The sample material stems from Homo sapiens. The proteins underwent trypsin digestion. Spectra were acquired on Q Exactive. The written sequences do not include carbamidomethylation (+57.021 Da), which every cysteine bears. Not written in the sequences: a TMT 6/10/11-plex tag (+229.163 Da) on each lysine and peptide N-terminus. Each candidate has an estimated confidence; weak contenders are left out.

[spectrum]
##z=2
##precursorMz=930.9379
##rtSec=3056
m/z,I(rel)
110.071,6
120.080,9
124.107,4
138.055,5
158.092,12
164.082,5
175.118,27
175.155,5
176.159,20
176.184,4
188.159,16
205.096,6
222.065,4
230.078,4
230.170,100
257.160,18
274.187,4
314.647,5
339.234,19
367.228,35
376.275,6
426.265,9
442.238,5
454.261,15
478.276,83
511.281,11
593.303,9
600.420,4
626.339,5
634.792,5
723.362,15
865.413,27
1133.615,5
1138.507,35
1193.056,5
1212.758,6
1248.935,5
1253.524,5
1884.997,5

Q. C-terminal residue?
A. Residue: arginine (R).

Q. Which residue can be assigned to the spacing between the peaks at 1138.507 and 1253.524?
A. It works out to 115.017, which fits asparagine (N) with deamidation (residue mass 115.027).

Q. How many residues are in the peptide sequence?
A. Its length is 16 residues.

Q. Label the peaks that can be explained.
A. y1+ +R = 175.12, y2+ +V = 274.19, y4+ +GF = 478.28, y5+ +D = 593.30, y8+ +SAN = 865.41, y11+ +SAD = 1138.51, y12+ +N[+0.9840] = 1253.52, b1+ +H = 367.23, b2+ +S = 454.26, b3+ +G = 511.28, b5+ +PN[+0.9840] = 723.36, b11++ = 634.79, y1-NH3+ = 158.09, y2-NH3+ = 257.16, a1+ = 339.23, a2+ = 426.27, internal-GF = 205.10, internal-ND = 230.08, H immonium = 110.07, F immonium = 120.08, cleaved tag = 230.17

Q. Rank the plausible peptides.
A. HSGPN[+0.9840]SADSANDGFVR
Match probability: 0.99
Other contenders: none

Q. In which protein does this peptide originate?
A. Heterogeneous nuclear ribonucleoprotein F (HNRNPF, P52597), residues 99 to 114.

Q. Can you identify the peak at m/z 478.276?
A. You are looking at y4+ at m/z 478.276, which corresponds to the last 4 residues (GFVR), charge 1+.

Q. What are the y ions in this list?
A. y1, y2, y4, y5, y8, y11 and y12.